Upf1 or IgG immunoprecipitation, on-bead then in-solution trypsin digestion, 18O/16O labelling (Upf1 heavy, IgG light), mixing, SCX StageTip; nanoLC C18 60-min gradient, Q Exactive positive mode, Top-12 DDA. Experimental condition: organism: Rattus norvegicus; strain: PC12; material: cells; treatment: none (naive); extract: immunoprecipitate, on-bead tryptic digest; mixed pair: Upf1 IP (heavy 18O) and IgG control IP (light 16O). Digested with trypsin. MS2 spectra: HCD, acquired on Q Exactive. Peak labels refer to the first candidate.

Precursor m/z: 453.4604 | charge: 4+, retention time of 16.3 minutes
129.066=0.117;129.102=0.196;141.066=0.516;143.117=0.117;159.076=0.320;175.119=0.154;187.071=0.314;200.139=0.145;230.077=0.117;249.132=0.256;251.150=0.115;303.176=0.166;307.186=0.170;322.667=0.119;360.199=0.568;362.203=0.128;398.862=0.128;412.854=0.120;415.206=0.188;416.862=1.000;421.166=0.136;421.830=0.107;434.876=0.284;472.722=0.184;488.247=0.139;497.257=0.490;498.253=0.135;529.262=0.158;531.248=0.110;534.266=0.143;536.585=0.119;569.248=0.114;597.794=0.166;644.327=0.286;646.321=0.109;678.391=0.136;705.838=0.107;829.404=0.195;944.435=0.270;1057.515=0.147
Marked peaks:
- y1, 175.119
- y2, 303.176
- y3, 360.199
- y4, 497.257
- y4²⁺, 249.132
- y5, 644.327
- y5²⁺, 322.667
- y7, 829.404
- y7²⁺, 415.206
- y8, 944.435
- y8²⁺, 472.722
- y9, 1057.515
- y9²⁺, 529.262
- y10²⁺, 597.794
- y10³⁺, 398.862
- b2, 187.071
- a2, 159.076
- int. DN, 230.077
- int. HL, 251.150
Peptide call: ADNTTNHLDGQFHGQR (confidence 0.99)
Molecular formula: C74H111N27O27
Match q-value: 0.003
Neutral mass: 1809.812 Da
Termini: one end was not made by the enzyme